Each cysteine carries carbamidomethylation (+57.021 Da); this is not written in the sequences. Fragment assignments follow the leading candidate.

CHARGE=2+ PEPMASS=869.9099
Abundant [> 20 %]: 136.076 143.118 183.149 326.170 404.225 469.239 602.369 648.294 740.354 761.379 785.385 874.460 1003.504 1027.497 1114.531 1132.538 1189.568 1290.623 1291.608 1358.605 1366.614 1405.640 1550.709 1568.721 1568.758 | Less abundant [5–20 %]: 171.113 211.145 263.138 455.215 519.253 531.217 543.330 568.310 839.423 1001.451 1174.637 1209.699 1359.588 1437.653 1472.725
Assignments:
1189.568	y11
761.379	y7
1003.504	y9
648.294	y6
874.460	y8
1290.623	y12
1405.640	y13
1114.531	y10-H2O
136.076	imm. Y
1550.709	y14-H2O
1568.721	y14
143.118	a2
404.225	y4
1132.538	y10
171.113	b2
519.253	y5
263.138	internal-VY
Suggested sequence: AVYDTGEEIIEDATGR
Certainty: confident, 99%
Alternative assignments: none found
Modifications: none
Error: -0.3 ppm
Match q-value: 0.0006
Precursor neutral mass: 1737.805 Da
Peptide ends: one end was not made by the enzyme
Order taken from the database: A1-V2, A13-R16

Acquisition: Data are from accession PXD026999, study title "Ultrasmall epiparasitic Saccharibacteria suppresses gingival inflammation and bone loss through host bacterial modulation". Sample organism: Schaalia odontolytica. Sample conditions: material: cell wall; medium: brain heart infusion (BHI) broth; time: 24 h growth; extract: mutanolysin-released cell wall proteins. The digesting enzyme was trypsin. Instrument | Orbitrap Fusion.